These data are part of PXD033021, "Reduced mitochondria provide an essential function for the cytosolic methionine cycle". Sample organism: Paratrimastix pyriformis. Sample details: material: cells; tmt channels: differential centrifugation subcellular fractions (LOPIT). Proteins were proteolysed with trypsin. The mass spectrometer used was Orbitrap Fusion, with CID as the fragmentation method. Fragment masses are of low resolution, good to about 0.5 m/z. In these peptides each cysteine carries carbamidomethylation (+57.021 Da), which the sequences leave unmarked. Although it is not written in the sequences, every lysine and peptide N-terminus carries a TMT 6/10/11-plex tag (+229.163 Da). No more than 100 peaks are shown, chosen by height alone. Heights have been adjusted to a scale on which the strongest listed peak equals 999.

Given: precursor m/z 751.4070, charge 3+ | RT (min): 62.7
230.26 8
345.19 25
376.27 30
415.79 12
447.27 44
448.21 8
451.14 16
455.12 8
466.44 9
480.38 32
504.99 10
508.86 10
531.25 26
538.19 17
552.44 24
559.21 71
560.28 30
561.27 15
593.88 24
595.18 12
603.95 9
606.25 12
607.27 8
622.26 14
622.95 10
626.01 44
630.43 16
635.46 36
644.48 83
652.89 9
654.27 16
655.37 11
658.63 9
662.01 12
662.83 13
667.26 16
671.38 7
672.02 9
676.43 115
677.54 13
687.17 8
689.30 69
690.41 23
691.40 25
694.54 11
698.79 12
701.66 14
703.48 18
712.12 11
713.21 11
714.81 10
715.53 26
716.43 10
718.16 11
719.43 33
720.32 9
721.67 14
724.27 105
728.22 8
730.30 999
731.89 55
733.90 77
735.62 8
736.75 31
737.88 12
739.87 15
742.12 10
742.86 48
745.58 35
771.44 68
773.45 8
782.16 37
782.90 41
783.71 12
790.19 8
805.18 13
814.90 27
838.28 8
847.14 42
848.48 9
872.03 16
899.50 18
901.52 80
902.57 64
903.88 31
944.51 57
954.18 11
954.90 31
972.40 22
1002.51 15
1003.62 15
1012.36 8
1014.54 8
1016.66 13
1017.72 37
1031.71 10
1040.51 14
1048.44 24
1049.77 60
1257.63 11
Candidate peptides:
* DKQEGSM(+15.99)TPDELAK (confidence 99%)
Modifications: oxidation on M7
Formula: C87[13C]12H165N20[15N]3O33S
Calculated monoisotopic mass: 2251.1974 Da
Mass error: +0.8 ppm
Intensity explained: 17%
Backbone bonds with an ion: 9 of 13
Measured neutral mass: 2251.199 Da
Stretches of unproven order: K2-E4, G5-S6, P9-D10
Ion assignments:
376.27	y1
447.27	y2
689.30	y4
901.52	y6
345.19	b1
480.38	b4²⁺
552.44	b6²⁺
626.01	b7²⁺
676.43	b8²⁺
847.14	b11²⁺
745.58	p-H2O³⁺
448.21	y2 iso1
690.41	y4 iso1